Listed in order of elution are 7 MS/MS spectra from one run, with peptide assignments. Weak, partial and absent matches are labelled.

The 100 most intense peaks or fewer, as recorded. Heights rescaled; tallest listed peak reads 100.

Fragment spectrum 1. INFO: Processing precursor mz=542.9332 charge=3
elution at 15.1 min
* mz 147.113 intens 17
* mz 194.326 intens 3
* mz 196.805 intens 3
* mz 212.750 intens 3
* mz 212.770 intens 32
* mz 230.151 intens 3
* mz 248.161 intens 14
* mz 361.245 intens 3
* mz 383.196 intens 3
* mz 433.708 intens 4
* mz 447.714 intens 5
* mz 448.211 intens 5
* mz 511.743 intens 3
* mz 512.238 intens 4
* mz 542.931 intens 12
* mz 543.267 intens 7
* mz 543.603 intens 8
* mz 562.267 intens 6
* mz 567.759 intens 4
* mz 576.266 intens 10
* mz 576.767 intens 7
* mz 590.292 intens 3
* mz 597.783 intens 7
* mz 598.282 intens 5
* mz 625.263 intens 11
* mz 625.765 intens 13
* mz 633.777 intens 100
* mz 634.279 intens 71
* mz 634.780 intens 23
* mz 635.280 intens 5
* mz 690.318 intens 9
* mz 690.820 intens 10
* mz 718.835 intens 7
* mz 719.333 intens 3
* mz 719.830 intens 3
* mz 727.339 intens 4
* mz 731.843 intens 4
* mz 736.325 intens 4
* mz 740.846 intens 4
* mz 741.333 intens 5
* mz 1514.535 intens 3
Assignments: 147.113 [y1 +K] | 248.161 [y2 +T] | 361.245 [y3 +L] | 383.196 [b6^2] | 447.714 [b7^2 +E] | 511.743 [b8^2 +Q] | 576.266 [b9^2 +E] | 633.777 [b10^2 +D] | 690.318 [b11^2 +L] | 740.846 [b12^2 +T] | 230.151 [y2-H2O] | 727.339 [y12-NH3^2] | 567.759 [b9-NH3^2] | 625.263 [b10-NH3^2] | 731.843 [b12-H2O^2] | 542.931 [prec^3] | 543.267 [prec^3 isotope] | 543.603 [prec^3 2nd isotope] | 576.767 [b9^2 isotope] | 625.765 [b10-NH3^2 isotope] | 634.279 [b10^2 isotope] | 634.780 [b10^2 2nd isotope] | 635.280 [b10^2 3rd isotope] | 690.820 [b11^2 isotope]
Sequence: RGHREEEQEDLTK
Estimated probability: 0.99

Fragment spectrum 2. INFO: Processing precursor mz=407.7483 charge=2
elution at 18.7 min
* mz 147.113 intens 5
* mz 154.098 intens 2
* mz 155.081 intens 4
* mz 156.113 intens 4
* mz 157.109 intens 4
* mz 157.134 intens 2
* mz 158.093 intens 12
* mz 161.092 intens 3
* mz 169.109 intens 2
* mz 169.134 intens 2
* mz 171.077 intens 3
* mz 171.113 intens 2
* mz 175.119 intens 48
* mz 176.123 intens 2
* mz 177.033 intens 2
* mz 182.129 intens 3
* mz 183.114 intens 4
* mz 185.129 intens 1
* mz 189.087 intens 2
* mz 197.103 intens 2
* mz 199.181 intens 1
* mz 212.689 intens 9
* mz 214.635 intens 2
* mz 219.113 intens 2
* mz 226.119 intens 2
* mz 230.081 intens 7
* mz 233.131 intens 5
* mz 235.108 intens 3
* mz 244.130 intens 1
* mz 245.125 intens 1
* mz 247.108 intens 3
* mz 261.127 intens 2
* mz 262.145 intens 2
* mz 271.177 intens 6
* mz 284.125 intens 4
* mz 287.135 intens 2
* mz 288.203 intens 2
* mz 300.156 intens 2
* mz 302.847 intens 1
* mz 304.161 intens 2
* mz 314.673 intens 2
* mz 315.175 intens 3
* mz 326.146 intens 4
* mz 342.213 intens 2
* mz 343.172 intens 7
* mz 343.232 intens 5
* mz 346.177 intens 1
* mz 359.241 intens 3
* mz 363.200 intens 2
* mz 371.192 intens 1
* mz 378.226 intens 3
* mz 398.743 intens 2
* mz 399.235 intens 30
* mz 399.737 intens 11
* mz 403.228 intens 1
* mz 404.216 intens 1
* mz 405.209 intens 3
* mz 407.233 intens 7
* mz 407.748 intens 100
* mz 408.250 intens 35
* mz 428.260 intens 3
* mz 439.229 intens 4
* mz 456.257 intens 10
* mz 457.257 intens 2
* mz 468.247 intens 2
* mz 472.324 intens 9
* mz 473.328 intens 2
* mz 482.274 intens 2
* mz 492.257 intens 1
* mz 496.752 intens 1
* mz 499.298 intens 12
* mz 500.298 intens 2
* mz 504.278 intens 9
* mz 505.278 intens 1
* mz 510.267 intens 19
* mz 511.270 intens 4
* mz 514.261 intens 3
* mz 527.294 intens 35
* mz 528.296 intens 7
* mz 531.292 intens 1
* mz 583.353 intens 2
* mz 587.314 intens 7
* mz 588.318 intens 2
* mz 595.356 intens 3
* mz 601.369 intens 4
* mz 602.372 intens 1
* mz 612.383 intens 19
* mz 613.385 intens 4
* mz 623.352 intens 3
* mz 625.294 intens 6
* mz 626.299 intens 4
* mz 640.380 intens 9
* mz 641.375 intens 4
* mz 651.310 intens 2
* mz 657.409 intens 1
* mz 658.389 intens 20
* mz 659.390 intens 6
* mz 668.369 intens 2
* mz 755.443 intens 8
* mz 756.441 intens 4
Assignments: 175.119 [y1 +R] | 288.203 [y2 +L] | 359.241 [y3 +A] | 472.324 [y4 +I] | 601.369 [y5 +E] | 658.389 [y6 +G] | 343.172 [b3 +RGE] | 456.257 [b4 +I] | 527.294 [b5 +A] | 640.380 [b6 +L] | 157.109 [y1-H2O] | 158.093 [y1-NH3] | 271.177 [y2-NH3] | 342.213 [y3-NH3] | 583.353 [y5-H2O] | 197.103 [b2-NH3] | 326.146 [b3-NH3] | 439.229 [b4-NH3] | 510.267 [b5-NH3] | 623.352 [b6-NH3] | 315.175 [a3] | 428.260 [a4] | 499.298 [a5] | 612.383 [a6] | 398.743 [prec-H2O^2] | 399.235 [prec-NH3^2] | 407.748 [prec^2] | 157.134 [IA-CO internal] | 185.129 [IA internal] | 300.156 [GEI internal] | 371.192 [GEIA internal] | 176.123 [y1 isotope] | 399.737 [prec-NH3^2 isotope] | 408.250 [prec^2 isotope] | 457.257 [b4 isotope] | 473.328 [y4 isotope] | 500.298 [a5 isotope] | 511.270 [b5-NH3 isotope] | 528.296 [b5 isotope] | 602.372 [y5 isotope] | 613.385 [a6 isotope] | 659.390 [y6 isotope]
Sequence: RGEIALR
Estimated probability: 0.70
Other candidates: RGEILAR 0.05; another sequence or form 0.25
Two adjacent residues could be the other way round.

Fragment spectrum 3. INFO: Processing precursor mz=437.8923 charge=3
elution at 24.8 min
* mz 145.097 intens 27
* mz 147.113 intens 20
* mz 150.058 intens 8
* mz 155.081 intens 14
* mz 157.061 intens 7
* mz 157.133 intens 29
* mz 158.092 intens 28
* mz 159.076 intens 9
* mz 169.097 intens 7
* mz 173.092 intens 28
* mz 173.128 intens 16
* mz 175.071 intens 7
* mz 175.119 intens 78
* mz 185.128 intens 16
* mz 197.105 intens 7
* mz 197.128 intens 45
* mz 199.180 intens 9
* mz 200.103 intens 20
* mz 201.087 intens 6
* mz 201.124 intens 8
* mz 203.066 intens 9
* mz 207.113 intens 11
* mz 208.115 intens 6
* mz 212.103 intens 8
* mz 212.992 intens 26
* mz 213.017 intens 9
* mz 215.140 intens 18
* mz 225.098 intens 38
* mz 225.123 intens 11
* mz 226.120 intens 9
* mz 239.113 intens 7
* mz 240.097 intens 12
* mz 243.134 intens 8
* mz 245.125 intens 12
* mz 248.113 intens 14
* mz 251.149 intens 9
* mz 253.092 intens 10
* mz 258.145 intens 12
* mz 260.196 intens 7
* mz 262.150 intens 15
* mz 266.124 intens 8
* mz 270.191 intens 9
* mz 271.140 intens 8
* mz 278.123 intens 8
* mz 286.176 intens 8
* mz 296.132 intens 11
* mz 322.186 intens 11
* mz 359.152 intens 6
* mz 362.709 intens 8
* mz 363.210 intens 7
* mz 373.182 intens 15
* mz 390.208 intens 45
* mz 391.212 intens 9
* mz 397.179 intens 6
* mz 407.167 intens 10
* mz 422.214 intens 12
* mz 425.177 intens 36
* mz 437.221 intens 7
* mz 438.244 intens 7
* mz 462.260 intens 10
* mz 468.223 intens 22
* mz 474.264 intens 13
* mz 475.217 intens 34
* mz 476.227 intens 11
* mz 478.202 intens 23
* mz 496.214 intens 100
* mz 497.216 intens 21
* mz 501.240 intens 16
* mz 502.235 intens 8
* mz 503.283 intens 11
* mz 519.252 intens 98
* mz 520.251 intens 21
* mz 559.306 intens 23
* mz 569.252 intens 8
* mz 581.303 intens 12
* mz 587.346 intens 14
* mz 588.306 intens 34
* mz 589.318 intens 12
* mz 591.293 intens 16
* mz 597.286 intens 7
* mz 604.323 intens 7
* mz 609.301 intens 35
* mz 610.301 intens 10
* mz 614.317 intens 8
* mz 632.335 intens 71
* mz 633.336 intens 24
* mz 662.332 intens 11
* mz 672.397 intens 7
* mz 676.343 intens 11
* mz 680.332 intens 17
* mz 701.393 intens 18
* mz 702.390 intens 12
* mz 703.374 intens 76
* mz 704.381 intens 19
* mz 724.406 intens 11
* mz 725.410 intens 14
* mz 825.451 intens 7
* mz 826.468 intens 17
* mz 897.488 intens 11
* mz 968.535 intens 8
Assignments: 175.119 [y1 +R] | 262.150 [y2 +S] | 390.208 [y3 +Q] | 519.252 [y4 +E] | 632.335 [y5 +L] | 703.374 [y6 +A] | 225.098 [b2 +HS] | 296.132 [b3 +A] | 425.177 [b4 +E] | 496.214 [b5 +A] | 609.301 [b6 +I] | 680.332 [b7 +A] | 158.092 [y1-NH3] | 245.125 [y2-NH3] | 373.182 [y3-NH3] | 501.240 [y4-H2O] | 278.123 [b3-H2O] | 407.167 [b4-H2O] | 478.202 [b5-H2O] | 591.293 [b6-H2O] | 197.105 [a2] | 397.179 [a4] | 581.303 [a6] | 157.133 [AI-CO internal] | 159.076 [SA internal] | 173.092 [AE-CO internal] | 185.128 [AI internal] | 201.087 [AE internal] | 215.140 [LE-CO internal] | 225.123 [LE-H2O internal] | 243.134 [LE internal] | 391.212 [y3 isotope] | 497.216 [b5 isotope] | 520.251 [y4 isotope] | 610.301 [b6 isotope] | 633.336 [y5 isotope] | 704.381 [y6 isotope]
Sequence: HSAEAIALEQSR
Estimated probability: 0.99

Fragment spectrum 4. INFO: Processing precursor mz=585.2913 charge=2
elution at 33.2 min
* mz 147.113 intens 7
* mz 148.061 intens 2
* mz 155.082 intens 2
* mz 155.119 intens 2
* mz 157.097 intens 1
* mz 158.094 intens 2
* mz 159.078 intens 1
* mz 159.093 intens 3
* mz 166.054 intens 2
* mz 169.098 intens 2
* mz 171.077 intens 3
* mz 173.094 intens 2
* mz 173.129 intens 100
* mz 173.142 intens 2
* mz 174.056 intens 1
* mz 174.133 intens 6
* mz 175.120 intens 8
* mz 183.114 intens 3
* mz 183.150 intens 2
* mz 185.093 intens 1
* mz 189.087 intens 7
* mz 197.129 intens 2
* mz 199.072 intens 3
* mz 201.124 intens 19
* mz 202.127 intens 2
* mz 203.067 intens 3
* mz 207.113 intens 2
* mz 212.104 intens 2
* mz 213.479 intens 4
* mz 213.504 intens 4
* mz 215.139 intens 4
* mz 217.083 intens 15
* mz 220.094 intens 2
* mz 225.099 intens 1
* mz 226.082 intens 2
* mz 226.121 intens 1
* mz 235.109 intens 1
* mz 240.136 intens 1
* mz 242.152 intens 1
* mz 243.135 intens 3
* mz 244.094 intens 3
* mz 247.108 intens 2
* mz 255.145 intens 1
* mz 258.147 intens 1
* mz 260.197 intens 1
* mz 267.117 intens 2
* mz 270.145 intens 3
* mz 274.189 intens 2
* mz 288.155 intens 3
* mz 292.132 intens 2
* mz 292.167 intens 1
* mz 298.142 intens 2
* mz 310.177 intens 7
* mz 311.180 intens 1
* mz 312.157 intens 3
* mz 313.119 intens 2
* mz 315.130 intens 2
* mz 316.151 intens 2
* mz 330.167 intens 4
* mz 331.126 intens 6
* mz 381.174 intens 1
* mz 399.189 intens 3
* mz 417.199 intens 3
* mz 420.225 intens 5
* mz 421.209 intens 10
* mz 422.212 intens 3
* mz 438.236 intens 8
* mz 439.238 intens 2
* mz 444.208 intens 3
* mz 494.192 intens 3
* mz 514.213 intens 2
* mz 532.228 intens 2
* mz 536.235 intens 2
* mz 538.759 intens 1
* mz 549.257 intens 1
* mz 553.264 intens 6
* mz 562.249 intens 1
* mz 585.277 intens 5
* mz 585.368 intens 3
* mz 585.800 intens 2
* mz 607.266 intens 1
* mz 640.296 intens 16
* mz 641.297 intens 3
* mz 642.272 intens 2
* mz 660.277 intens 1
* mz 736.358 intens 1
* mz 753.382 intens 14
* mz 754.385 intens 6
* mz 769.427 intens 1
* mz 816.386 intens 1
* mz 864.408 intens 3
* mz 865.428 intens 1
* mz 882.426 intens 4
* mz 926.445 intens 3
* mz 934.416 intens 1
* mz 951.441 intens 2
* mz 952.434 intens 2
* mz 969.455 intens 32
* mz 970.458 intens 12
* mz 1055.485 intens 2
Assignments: 147.113 [y1 +K] | 310.177 [y2 +Y] | 438.236 [y3 +Q] | 553.264 [y4 +D] | 640.296 [y5 +S] | 753.382 [y6 +L] | 882.426 [y7 +E] | 969.455 [y8 +S] | 201.124 [b2 +SI] | 288.155 [b3 +S] | 417.199 [b4 +E] | 292.167 [y2-H2O] | 420.225 [y3-H2O] | 421.209 [y3-NH3] | 536.235 [y4-NH3] | 736.358 [y6-NH3] | 864.408 [y7-H2O] | 951.441 [y8-H2O] | 183.114 [b2-H2O] | 270.145 [b3-H2O] | 399.189 [b4-H2O] | 173.129 [a2] | 189.087 [SE-CO internal] | 199.072 [SE-H2O internal] | 203.067 [SD internal] | 215.139 [EL-CO internal] | 217.083 [SE internal] | 243.135 [EL internal] | 244.094 [DQ internal] | 292.132 [QY internal] | 298.142 [LSD-H2O internal] | 312.157 [ISE-H2O internal] | 316.151 [LSD internal] | 330.167 [ISE internal] | 331.126 [SDQ internal] | 444.208 [LSDQ internal] | 494.192 [SDQY internal] | 174.133 [a2 isotope] | 202.127 [b2 isotope] | 311.180 [y2 isotope] | 422.212 [y3-NH3 isotope] | 439.238 [y3 isotope] | 641.297 [y5 isotope] | 754.385 [y6 isotope] | 970.458 [y8 isotope]
Sequence: SISELSDQYK
Estimated probability: 0.90

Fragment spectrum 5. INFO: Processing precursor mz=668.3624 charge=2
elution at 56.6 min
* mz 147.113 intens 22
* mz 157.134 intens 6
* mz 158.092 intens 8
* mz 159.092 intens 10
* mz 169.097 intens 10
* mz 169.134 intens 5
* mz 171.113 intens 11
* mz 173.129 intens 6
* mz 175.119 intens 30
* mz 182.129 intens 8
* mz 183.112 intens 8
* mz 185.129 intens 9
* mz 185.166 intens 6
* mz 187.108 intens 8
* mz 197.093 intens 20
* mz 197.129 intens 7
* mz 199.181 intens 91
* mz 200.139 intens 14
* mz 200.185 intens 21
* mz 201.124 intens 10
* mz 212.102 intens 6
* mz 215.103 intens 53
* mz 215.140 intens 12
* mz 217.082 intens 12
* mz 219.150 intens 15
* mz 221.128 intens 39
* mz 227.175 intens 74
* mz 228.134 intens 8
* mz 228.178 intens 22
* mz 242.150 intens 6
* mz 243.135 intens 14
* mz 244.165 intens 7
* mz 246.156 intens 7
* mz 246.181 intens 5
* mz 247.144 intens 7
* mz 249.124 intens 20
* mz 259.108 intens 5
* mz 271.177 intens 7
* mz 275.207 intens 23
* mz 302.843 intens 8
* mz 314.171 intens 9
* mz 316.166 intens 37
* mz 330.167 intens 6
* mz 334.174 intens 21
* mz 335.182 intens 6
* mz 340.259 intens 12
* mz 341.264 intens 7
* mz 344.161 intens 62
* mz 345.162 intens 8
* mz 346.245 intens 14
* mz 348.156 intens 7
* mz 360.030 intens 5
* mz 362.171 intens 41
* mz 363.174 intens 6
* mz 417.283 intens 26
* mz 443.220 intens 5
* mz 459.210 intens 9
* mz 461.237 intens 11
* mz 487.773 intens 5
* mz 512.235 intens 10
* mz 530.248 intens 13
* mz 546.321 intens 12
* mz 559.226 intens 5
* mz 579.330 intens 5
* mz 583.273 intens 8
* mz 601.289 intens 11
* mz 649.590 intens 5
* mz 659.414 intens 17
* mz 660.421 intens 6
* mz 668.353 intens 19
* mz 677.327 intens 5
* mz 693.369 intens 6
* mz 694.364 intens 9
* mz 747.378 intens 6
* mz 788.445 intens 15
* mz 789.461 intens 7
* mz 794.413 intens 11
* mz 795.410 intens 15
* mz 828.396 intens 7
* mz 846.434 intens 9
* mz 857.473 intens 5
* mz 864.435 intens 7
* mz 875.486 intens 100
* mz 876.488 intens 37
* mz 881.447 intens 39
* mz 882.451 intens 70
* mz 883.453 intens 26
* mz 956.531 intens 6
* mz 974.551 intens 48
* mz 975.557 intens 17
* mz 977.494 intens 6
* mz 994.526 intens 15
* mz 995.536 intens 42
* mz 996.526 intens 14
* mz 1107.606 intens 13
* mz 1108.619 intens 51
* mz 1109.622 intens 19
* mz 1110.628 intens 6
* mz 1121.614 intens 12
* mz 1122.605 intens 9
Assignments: 147.113 [y1 +K] | 275.207 [y2 +K] | 346.245 [y3 +A] | 417.283 [y4 +A] | 546.321 [y5 +E] | 659.414 [y6 +L] | 788.445 [y7 +E] | 875.486 [y8 +S] | 974.551 [y9 +V] | 487.773 [y9^2] | 1121.614 [y10 +F] | 215.103 [b2 +[+42.0106]-AT] | 362.171 [b3 +F] | 461.237 [b4 +V] | 677.327 [b6 +SE] | 857.473 [y8-H2O] | 956.531 [y9-H2O] | 197.093 [b2-H2O] | 344.161 [b3-H2O] | 443.220 [b4-H2O] | 187.108 [a2] | 334.174 [a3] | 271.177 [AAK internal] | 314.171 [LEA internal] | 330.167 [SEL internal] | 459.210 [SELE internal] | 345.162 [b3-H2O isotope] | 363.174 [b3 isotope] | 660.421 [y6 isotope] | 876.488 [y8 isotope] | 975.557 [y9 isotope]
Sequence: [+42.0106]-ATFVSELEAAKK
Estimated probability: 0.99
Likely also present: LILISTNGSFIR, charge 2, m/z 667.40; its peaks: 175.119 [y1] | 227.175 [b2] | 340.259 [b3] | 693.369 [y6] | 794.413 [y7] | 881.447 [y8] | 994.526 [y9]

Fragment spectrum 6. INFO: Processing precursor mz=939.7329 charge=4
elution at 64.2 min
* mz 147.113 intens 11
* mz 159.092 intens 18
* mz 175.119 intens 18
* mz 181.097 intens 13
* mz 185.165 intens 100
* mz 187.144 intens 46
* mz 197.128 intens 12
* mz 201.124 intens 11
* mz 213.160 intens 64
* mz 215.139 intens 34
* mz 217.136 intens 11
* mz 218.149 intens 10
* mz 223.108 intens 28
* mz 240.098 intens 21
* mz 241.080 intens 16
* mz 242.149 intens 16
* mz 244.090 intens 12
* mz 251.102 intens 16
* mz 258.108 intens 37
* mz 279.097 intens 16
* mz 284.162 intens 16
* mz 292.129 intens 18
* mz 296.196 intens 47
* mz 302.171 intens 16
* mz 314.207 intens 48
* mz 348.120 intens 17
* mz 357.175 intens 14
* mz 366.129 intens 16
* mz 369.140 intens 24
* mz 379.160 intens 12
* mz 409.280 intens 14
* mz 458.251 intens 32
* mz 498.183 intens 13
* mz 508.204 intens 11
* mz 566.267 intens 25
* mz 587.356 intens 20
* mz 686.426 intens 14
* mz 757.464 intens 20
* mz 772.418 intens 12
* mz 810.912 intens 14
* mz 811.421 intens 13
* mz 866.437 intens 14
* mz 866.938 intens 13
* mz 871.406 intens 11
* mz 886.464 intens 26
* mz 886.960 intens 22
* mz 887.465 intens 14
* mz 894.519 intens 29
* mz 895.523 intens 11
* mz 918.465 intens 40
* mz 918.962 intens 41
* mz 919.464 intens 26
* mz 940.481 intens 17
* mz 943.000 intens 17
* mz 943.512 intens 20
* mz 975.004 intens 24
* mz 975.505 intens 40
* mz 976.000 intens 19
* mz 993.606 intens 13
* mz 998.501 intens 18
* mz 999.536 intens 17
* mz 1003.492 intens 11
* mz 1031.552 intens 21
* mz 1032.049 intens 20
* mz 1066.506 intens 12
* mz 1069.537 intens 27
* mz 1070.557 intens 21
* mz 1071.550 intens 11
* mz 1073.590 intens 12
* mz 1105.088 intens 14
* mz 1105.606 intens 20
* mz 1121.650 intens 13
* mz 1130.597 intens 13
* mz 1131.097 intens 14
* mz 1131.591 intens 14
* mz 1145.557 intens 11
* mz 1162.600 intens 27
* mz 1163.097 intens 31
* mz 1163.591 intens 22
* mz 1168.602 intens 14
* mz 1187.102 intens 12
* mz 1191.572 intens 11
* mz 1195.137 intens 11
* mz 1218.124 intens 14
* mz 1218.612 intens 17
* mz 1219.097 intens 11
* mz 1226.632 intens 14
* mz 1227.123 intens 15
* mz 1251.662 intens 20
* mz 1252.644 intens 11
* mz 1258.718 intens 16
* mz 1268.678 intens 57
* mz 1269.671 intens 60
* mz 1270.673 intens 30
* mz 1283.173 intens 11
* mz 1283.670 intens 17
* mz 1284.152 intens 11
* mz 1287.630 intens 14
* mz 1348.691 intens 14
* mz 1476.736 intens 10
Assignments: 147.113 [y1 +K] | 218.149 [y2 +A] | 587.356 [y5 +QQL] | 686.426 [y6 +V] | 757.464 [y7 +A] | 894.519 [y8 +H] | 993.606 [y9 +V] | 1121.650 [y10 +Q] | 1258.718 [y11 +H] | 810.912 [y14^2 +M[+15.9949]SQ] | 918.465 [y16^2 +SQ] | 975.004 [y17^2 +L] | 1031.552 [y18^2 +L] | 1105.088 [y19^2 +F] | 1162.600 [y20^2 +D] | 1226.632 [y21^2 +Q] | 1283.173 [y22^2 +L] | 213.160 [b2 +VI] | 314.207 [b3 +T] | 1191.572 [b10] | 201.124 [y2-NH3] | 866.437 [y15-NH3^2] | 886.464 [y16-CH4SO^2] | 1130.597 [y20-CH4SO^2] | 1218.124 [y21-NH3^2] | 296.196 [b3-H2O] | 409.280 [b4-H2O] | 1287.630 [b11-NH3] | 185.165 [a2] | 1163.591 [a10] | 1252.644 [prec^3] | 284.162 [TLS-H2O internal] | 302.171 [TLS internal] | 357.175 [LQD internal] | 379.160 [SYQ internal] | 508.204 [SYQE internal] | 811.421 [y14^2 isotope] | 866.938 [y15-NH3^2 isotope] | 886.960 [y16-CH4SO^2 isotope] | 887.465 [y16-CH4SO^2 2nd isotope] | 895.523 [y8 isotope] | 918.962 [y16^2 isotope] | 919.464 [y16^2 2nd isotope] | 975.505 [y17^2 isotope] | 976.000 [y17^2 2nd isotope] | 1032.049 [y18^2 isotope] | 1131.097 [y20-CH4SO^2 isotope] | 1131.591 [y20-CH4SO^2 2nd isotope] | 1163.097 [y20^2 isotope] | 1227.123 [y21^2 isotope] | 1283.670 [y22^2 isotope]
Sequence: VITLSYQEQELQDFLLSQM[+15.9949]SQHQVHAVQQLAK
Estimated probability: 0.99

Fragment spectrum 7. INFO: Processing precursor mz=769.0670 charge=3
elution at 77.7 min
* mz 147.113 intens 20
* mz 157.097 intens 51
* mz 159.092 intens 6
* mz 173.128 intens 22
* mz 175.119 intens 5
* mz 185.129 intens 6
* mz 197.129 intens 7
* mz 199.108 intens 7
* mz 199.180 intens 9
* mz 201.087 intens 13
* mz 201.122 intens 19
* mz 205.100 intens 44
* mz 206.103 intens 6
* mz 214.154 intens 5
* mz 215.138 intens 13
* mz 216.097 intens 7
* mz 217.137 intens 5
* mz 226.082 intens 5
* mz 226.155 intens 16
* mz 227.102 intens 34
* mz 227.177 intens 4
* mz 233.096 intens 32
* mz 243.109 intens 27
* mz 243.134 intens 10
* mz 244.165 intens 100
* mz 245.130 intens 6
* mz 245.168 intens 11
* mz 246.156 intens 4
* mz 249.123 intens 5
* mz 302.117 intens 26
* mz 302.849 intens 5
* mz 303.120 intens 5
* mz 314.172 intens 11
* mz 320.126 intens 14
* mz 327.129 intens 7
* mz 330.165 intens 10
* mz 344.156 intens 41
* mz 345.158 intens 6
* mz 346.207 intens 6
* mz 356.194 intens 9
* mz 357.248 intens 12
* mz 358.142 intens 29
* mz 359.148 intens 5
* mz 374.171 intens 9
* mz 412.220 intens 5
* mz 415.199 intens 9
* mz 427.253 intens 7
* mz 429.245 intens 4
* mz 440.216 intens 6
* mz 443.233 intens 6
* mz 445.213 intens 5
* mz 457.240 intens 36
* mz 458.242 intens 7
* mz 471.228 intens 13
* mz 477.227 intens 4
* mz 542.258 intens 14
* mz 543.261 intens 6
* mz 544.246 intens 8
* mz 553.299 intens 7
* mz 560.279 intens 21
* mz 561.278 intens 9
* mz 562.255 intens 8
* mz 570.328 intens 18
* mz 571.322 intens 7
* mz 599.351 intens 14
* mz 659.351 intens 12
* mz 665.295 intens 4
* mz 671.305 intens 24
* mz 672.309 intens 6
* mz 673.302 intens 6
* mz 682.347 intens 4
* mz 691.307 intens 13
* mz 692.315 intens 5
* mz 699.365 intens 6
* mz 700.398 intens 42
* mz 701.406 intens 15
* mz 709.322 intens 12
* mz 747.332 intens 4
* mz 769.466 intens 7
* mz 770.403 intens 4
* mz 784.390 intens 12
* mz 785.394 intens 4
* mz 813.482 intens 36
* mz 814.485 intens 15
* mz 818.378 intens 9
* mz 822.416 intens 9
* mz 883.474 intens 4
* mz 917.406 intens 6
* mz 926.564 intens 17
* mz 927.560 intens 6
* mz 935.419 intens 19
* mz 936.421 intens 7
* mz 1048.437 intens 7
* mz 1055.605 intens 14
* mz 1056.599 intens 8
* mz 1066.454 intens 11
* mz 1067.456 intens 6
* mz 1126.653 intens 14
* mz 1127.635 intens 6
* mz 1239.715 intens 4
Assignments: 147.113 [y1 +K] | 244.165 [y2 +P] | 357.248 [y3 +I] | 599.351 [y5 +NQ] | 700.398 [y6 +T] | 813.482 [y7 +I] | 926.564 [y8 +I] | 1055.605 [y9 +E] | 1126.653 [y10 +A] | 1239.715 [y11 +L] | 233.096 [b2 +TM] | 320.126 [b3 +S] | 562.255 [b5 +IE] | 709.322 [b6 +F] | 935.419 [b8 +PE] | 1066.454 [b9 +M] | 226.155 [y2-H2O] | 302.117 [b3-H2O] | 415.199 [b4-H2O] | 544.246 [b5-H2O] | 691.307 [b6-H2O] | 917.406 [b8-H2O] | 1048.437 [b9-H2O] | 205.100 [a2] | 314.172 [LAE internal] | 330.165 [SIE internal] | 344.156 [TNQ internal] | 356.194 [NQI internal] | 358.142 [PEM internal] | 374.171 [EFP internal] | 427.253 [LAEI internal] | 445.213 [EMLA internal] | 457.240 [ITNQ internal] | 471.228 [PEML internal] | 671.305 [PEMLAE internal] | 206.103 [a2 isotope] | 245.168 [y2 isotope] | 303.120 [b3-H2O isotope] | 345.158 [TNQ internal isotope] | 359.148 [PEM internal isotope] | 458.242 [ITNQ internal isotope] | 672.309 [PEMLAE internal isotope] | 692.315 [b6-H2O isotope] | 701.406 [y6 isotope] | 814.485 [y7 isotope] | 927.560 [y8 isotope] | 936.421 [b8 isotope] | 1056.599 [y9 isotope] | 1067.456 [b9 isotope]
Sequence: TMSIEFPEMLAEIITNQIPK
Estimated probability: 0.99

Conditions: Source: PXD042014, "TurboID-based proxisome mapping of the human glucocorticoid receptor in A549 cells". Taxonomy: Homo sapiens. Sample conditions: strain: A549; material: cells; extract: streptavidin pull-down of biotinylated proteins. Proteolytic enzyme: trypsin. Instrument: Q Exactive HF, HCD.